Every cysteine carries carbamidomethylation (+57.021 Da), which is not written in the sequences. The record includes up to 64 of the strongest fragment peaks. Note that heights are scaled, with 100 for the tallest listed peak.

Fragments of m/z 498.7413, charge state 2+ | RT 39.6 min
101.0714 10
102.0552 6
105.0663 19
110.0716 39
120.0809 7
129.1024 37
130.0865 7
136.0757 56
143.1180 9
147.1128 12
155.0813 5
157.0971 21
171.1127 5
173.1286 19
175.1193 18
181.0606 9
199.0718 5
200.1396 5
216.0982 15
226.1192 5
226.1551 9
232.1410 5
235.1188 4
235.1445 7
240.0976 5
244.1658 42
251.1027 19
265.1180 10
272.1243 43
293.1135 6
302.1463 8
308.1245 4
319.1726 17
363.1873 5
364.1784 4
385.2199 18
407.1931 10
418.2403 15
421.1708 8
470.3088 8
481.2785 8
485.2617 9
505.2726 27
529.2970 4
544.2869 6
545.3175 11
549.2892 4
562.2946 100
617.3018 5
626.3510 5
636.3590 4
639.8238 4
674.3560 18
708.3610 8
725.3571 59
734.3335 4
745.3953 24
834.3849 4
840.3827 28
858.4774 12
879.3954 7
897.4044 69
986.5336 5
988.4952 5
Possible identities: {"VGDYGSVSGR": "almost certain"}
Modifications: none; Theoretical neutral mass: 995.4672 Da; Mass error: +0.8 ppm; Explained intensity: 54%; Bond coverage: 9 of 9; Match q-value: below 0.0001; Residues whose order the peaks leave open: none
Annotated peaks:
101.0714 10 unknown
102.0552 6 unknown
105.0663 19 unknown
110.0716 39 unknown
120.0809 7 unknown
129.1024 37 a2
130.0865 7 unknown
136.0757 56 imm(Y)
143.1180 9 unknown
147.1128 12 unknown
155.0813 5 unknown
157.0971 21 b2
171.1127 5 unknown
173.1286 19 unknown
175.1193 18 y1
181.0606 9 unknown
199.0718 5 unknown
200.1396 5 unknown
216.0982 15 unknown
226.1192 5 unknown
226.1551 9 unknown
232.1410 5 y2
235.1188 4 unknown
235.1445 7 unknown
240.0976 5 unknown
244.1658 42 unknown
251.1027 19 unknown
265.1180 10 unknown
272.1243 43 b3
293.1135 6 unknown
302.1463 8 y3-NH3
308.1245 4 internal YGS
319.1726 17 y3
363.1873 5 unknown
364.1784 4 unknown
385.2199 18 unknown
407.1931 10 internal YGSV
418.2403 15 y4
421.1708 8 unknown
470.3088 8 unknown
481.2785 8 unknown
485.2617 9 unknown
505.2726 27 y5
529.2970 4 unknown
544.2869 6 y6-H2O
545.3175 11 unknown
549.2892 4 unknown
562.2946 100 y6
617.3018 5 unknown
626.3510 5 unknown
636.3590 4 unknown
639.8238 4 unknown
674.3560 18 unknown
708.3610 8 unknown
725.3571 59 y7
734.3335 4 unknown
745.3953 24 unknown
834.3849 4 unknown
840.3827 28 y8
858.4774 12 unknown
879.3954 7 y9-H2O
897.4044 69 y9
986.5336 5 unknown
988.4952 5 unknown
Another precursor seems to contribute: SQYEQLAEQNRK (3+, m/z 498.58): 147.1128 is y1, 216.0982 is b2, 545.3175 is y4, 674.3560 is y5, 745.3953 is y6, 858.4774 is y7, 986.5336 is y8

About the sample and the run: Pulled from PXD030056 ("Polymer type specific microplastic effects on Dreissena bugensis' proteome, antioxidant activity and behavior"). Source species: Dreissena rostriformis bugensis. Experimental condition: material: digestive gland. Protease for the digest: trypsin. Instrument | Q Exactive HF-X.